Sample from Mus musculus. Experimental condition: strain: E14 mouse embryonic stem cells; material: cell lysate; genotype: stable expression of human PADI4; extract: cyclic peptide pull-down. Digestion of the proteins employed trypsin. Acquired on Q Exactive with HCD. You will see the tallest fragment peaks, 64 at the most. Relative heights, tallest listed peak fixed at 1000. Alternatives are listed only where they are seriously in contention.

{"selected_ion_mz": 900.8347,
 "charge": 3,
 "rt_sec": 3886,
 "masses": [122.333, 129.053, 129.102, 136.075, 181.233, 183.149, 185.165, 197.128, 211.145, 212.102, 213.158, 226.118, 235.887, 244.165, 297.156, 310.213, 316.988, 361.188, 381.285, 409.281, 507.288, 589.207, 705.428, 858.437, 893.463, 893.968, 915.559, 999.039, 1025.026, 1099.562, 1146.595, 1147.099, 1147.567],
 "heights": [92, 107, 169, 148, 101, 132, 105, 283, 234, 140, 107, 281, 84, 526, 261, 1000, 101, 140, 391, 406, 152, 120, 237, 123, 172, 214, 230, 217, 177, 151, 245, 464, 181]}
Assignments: 129.102 -> y1-H2O | 136.075 -> immonium Y | 183.149 -> int PL-CO | 185.165 -> int LV-CO | 197.128 -> b2 | 211.145 -> int PL | 212.102 -> int PN | 213.158 -> int LV | 226.118 -> int PQ | 244.165 -> y2 | 297.156 -> int PQA | 310.213 -> b3 | 381.285 -> a4 | 409.281 -> b4 | 507.288 -> int PQAPL | 705.428 -> b7 | 858.437 -> y7 | 893.463 -> y15^2+ | 893.968 -> y15^2+ isotope | 915.559 -> b9 | 1146.595 -> y20^2+ | 1147.099 -> y20^2+ isotope
Match: VPLVPQAPLPNIQAYLQSHYQVPK
Reliability: 0.90
Other contenders: none found
Modified residues: none; Molecular formula: C127H198N32O33; Error: +0.9 ppm; Bond coverage: 7 of 23; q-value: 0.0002; From protein: E3 ubiquitin-protein ligase RNF213 (Rnf213, E9Q555); Protein positions: 1910-1933; Species: Mus musculus; Observed mass: 2699.482 Da; Residues the ladder does not order: V1-P2, P5-A7, P8-L9, P10-Q17, S18-V22, P23-K24